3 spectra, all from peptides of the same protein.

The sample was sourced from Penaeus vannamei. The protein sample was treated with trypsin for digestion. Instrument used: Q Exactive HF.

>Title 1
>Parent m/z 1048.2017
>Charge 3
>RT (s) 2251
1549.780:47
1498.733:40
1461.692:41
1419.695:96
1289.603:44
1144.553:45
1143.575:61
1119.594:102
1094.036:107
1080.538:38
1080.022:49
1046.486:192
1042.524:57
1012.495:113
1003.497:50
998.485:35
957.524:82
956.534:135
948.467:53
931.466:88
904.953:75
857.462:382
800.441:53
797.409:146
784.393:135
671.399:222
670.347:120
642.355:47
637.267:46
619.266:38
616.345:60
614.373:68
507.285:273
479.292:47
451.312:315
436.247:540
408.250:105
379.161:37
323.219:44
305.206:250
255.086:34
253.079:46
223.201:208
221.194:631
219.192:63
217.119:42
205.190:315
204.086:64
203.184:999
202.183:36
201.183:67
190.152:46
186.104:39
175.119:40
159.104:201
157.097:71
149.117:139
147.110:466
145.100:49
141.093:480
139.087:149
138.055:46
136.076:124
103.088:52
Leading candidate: [iTRAQ8plex]-MAYNFDK[iTRAQ8plex]DTNSQYVGEGYK[iTRAQ8plex]
Reliability: 99%
Competing matches: none
Matched peaks:
immonium Y	136.08
int VG	157.10
int SQY	379.16
a1	408.25
b1	436.25
y1	451.31
a2	479.29
b2	507.29
y2	614.37
a3	642.36
b3	670.35
y3	671.40
b4	784.39
b8^2	797.41
y4	800.44
y5	857.46
b10^2	904.95
b5	931.47
b11^2	948.47
y6	956.53
b12-H2O^2	1003.50
b12^2	1012.50
precursor-NH3^3	1042.52
b6	1046.49
b13^2	1094.04
y7	1119.59
b14^2	1143.58
y11	1549.78

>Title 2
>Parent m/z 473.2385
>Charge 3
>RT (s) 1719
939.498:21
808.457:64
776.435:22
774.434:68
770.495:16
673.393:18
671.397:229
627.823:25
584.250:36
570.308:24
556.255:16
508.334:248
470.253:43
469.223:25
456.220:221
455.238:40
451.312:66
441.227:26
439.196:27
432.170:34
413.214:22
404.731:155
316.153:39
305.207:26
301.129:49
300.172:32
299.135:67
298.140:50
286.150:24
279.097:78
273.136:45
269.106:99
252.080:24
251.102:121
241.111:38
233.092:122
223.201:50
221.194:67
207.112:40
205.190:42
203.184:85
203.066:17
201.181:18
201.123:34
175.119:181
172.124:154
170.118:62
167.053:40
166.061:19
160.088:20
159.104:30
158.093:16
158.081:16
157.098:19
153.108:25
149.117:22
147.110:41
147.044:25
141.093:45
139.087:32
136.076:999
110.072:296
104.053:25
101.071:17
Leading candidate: YDSIMHYGK[iTRAQ8plex]
Reliability: 99%
Competing matches: none
Matched peaks:
immonium M	104.05
immonium H	110.07
immonium Y	136.08
int SI	201.12
int DS	203.07
int MH-CO	241.11
a2	251.10
int MH	269.11
b2	279.10
int HY	301.13
y4^2	404.73
int MHY	432.17
y1	451.31
int SIMH	469.22
y5^2	470.25
y2	508.33
y7^2	570.31
y8^2	627.82
y3	671.40
y4	808.46
y5	939.50

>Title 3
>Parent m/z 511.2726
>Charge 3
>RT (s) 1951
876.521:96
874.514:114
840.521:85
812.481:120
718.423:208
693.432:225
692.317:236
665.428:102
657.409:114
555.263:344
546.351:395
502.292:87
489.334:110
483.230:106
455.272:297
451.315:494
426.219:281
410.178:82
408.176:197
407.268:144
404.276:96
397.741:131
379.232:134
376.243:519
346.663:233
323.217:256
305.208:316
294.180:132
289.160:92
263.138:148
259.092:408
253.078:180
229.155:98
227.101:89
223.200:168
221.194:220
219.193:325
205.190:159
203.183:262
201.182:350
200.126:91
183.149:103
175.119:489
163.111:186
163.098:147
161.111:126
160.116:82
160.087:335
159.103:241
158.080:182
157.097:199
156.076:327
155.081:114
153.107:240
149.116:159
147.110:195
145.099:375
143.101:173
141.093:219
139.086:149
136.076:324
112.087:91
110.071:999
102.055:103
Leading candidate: [iTRAQ8plex]-AIGFFHEHNR
Reliability: 99%
Competing matches: none
Matched peaks:
immonium E	102.06
immonium H	110.07
immonium R-NH3	112.09
y1	175.12
y2	289.16
y5^2	346.66
b1	376.24
y3	426.22
b2	489.33
b3	546.35
y4	555.26
a4	665.43
y5	692.32
b4	693.43

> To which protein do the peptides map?
Metalloendopeptidase (C7M84_016044, A0A423SP21).

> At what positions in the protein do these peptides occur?
AIGFFHEHNR (28-37), MAYNFDKDTNSQYVGEGYK (54-72), YDSIMHYGK (73-81).

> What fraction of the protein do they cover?
The peptides include 38 of the 128 residues of the protein (30%).